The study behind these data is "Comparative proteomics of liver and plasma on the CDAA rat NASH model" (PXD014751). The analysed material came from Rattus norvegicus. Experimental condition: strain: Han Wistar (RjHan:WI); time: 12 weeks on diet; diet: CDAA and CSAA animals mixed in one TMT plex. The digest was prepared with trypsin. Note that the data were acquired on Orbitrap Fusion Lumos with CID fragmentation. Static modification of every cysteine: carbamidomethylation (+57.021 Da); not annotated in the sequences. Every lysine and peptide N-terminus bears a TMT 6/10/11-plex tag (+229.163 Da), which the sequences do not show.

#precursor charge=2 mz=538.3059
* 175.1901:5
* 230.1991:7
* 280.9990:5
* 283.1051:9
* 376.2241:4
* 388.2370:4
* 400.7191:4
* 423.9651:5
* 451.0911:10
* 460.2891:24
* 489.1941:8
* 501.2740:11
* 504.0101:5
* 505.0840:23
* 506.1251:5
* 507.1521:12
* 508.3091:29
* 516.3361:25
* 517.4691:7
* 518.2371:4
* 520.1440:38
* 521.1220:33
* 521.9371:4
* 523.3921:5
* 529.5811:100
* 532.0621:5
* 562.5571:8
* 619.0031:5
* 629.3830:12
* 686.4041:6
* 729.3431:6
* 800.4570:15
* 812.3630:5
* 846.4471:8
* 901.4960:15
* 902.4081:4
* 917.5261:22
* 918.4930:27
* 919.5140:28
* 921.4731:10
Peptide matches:
- GTLQGNTR | fairly high, 90%
Mods: only the fixed ones | Monoisotopic mass: 1074.5985 Da | Intensity explained: 7% | Backbone bonds with an ion: 4 of 7 | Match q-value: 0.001 | Protein match: Eukaryotic peptide chain release factor subunit 1 (Etf1, Q5U2Q7) | Residues: 159-166 | Precursor neutral mass: 1074.597 Da
Assignments:
mz,ion
388.2370,b2
629.3830,b4
686.4041,b5
901.4960,b7